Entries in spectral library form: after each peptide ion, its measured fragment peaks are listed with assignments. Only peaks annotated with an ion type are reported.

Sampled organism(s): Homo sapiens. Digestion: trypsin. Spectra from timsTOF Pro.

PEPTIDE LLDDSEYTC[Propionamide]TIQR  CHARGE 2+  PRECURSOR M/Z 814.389
227.174=5 [b2]
303.175=10 [y2]
342.199=5 [b3]
344.147=6 [internal-LDD]
447.137=6 [internal-DDSE]
457.227=5 [b4]
517.310=27 [y4]
544.264=7 [b5]
655.291=12 [b6-18]
673.307=27 [b6]
691.352=68 [y5]
792.404=100 [y6]
808.369=22 [a7]
818.353=5 [b7-18]
836.369=16 [b7]
955.456=31 [y7]
1084.508=46 [y8]
1171.535=34 [y9]
1286.566=12 [y10]
1401.594=71 [y11]
1514.703=22 [y12]
Confidence: 0.99

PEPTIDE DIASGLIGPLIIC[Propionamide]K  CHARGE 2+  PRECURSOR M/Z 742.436
229.123=3 [b2]
300.160=4 [b3]
321.161=16 [y2]
381.250=4 [internal-LIGP]
387.186=6 [b4]
426.200=14 [b5-18]
434.245=13 [y3]
444.210=19 [b5]
464.295=5 [y8(2+)]
529.299=12 [a6]
539.288=10 [b6-18]
547.327=9 [y4]
557.295=41 [b6]
652.364=5 [b7-18]
670.380=15 [b7]
699.404=6 [a8]
727.395=8 [b8]
757.463=27 [y6]
814.484=100 [y7]
927.564=49 [y8]
937.539=3 [b10]
1040.644=5 [y9]
1050.606=2 [b11]
1097.675=14 [y10]
1184.703=17 [y11]
1255.748=16 [y12]
Confidence: 0.99

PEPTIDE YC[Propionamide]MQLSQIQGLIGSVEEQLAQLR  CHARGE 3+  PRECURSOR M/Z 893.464
288.208=11 [y2]
310.126=17 [a2]
416.258=25 [y3]
487.299=39 [y4]
600.381=23 [y5]
671.869=48 [y12(2+)]
710.308=36 [b5]
728.447=38 [y6]
779.321=14 [b6-18]
857.488=15 [y7]
877.483=18 [y16(2+)]
887.456=23 [parent-18(3+)]
925.391=24 [b7]
986.521=40 [y8]
1085.590=17 [y9]
1336.640=100 [b11]
1449.717=69 [b12]
Confidence: 0.99

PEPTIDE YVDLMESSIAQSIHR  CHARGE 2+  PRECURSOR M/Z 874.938
229.120=5 [internal-DL]
235.148=6 [a2]
245.132=4 [b2-18]
261.091=4 [internal-ME]
263.142=3 [b2]
312.176=3 [y2]
328.190=5 [internal-VDL]
378.168=76 [b3]
425.264=8 [y3]
459.226=4 [internal-VDLM]
463.255=12 [a4]
489.206=8 [internal-DLME]
491.251=33 [b4]
512.291=38 [y4]
555.288=6 [y10-18(2+)]
564.290=4 [y10(2+)]
620.805=4 [y11-18(2+)]
622.291=8 [b5]
629.818=4 [y11(2+)]
640.352=34 [y5]
677.849=3 [y12-17(2+)]
694.370=6 [y6-17]
711.390=100 [y6]
734.869=9 [y13-18(2+)]
735.362=7 [y13-17(2+)]
751.335=8 [b6]
824.480=18 [y7]
825.479=19 [y7 iso1]
838.370=11 [b7]
866.432=3 [parent-17(2+)]
907.382=4 [b8-18]
911.510=55 [y8]
925.401=9 [b8]
981.519=5 [y9-17]
998.542=89 [y9]
1109.567=16 [y10-18]
1127.576=80 [y10]
1258.621=52 [y11]
1371.687=6 [y12]
1486.735=45 [y13]
1748.868=88 [parent]
Confidence: 0.99

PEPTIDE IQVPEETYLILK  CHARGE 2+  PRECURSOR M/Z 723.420
242.151=15 [b2]
341.219=6 [b3]
356.146=5 [internal-PEE]
373.279=2 [y3]
486.373=2 [y4]
507.243=2 [internal-ETYL]
544.805=2 [y9-17(2+)]
620.251=4 [internal-PEETY]
733.337=20 [internal-PEETYL]
750.472=3 [y6]
879.516=7 [y7]
990.532=1 [y8-18]
1008.555=7 [y8]
1073.561=1 [b9]
1087.605=2 [y9-18]
1105.612=100 [y9]
1204.677=11 [y10]
Confidence: 0.99